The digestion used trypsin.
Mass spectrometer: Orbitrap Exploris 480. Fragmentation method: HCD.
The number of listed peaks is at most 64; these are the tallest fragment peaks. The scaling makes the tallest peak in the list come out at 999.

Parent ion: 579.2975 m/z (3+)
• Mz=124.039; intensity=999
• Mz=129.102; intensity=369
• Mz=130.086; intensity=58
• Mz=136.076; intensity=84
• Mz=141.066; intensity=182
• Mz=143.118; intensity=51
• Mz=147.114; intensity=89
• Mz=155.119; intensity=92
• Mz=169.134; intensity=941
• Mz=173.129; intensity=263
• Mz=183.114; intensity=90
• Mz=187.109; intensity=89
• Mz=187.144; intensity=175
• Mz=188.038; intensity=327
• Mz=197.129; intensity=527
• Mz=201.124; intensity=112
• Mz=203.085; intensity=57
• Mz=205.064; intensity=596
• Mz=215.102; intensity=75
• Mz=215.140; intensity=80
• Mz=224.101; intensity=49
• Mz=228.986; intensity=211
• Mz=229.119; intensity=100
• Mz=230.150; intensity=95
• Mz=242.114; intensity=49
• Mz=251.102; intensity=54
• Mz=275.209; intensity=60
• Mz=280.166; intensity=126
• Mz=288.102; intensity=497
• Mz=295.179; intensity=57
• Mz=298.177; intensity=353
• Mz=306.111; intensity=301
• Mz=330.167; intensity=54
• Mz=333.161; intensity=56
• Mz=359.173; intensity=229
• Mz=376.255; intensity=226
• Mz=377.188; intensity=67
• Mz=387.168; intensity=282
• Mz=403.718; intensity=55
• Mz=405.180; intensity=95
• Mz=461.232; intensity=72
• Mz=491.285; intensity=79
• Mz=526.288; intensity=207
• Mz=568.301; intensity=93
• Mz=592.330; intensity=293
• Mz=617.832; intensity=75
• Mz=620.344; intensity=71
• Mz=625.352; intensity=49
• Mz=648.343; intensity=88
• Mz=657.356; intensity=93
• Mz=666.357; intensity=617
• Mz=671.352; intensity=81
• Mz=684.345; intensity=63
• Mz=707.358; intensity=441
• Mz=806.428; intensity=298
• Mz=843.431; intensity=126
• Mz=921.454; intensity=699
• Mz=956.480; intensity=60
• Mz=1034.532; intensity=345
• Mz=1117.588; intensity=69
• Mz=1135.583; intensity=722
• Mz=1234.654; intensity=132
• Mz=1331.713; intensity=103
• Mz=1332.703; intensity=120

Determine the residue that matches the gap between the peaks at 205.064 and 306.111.
With a residue mass of 101.048, threonine (T) matches the gap of 101.047.

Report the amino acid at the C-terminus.
K, that is, lysine.

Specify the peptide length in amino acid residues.
The peptide is 16 residues long.

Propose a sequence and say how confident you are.
GM(ox)TVPVTLDVDTDTKK
Confidence: 0.99

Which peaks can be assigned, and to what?
129.102 (y1-H2O) | 130.086 (y1-NH3) | 141.066 (b2-CH4SO) | 147.114 (y1) | 169.134 (VP-CO internal) | 173.129 (TV-CO internal) | 183.114 (TV-H2O internal) | 187.109 (DV-CO internal) | 187.144 (TL-CO internal) | 197.129 (VP internal) | 201.124 (TV internal) | 205.064 (b2) | 215.102 (DV internal) | 215.140 (TL internal) | 229.119 (LD internal) | 230.150 (TK internal) | 242.114 (b3-CH4SO) | 275.209 (y2) | 280.166 (TVP-H2O internal) | 288.102 (b3-H2O) | 298.177 (TVP internal) | 306.111 (b3) | 330.167 (TLD internal) | 376.255 (y3) | 377.188 (a4) | 387.168 (b4-H2O) | 403.718 (y7++) | 405.180 (b4) | 461.232 (y8++) | 491.285 (y4) | 526.288 (PVTLD internal) | 568.301 (y10++) | 592.330 (y5) | 617.832 (y11++) | 625.352 (PVTLDV internal) | 657.356 (y12-H2O++) | 666.357 (y12++) | 684.345 (b7-H2O) | 707.358 (y6) | 806.428 (y7) | 921.454 (y8) | 1034.532 (y9) | 1117.588 (y10-H2O) | 1135.583 (y10) | 1234.654 (y11) | 1331.713 (y12)

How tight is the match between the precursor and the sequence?
Computed m/z 579.2976, giving -0.2 ppm error.

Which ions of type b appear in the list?
b2, b3 and b4.

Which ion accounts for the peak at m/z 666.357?
The annotation at m/z 666.357 is y12++, which stands for the last 12 residues (PVTLDVDTDTKK), charge 2+.

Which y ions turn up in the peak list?
y1, y2, y3, y4, y5, y6, y7, y8, y9, y10, y11 and y12.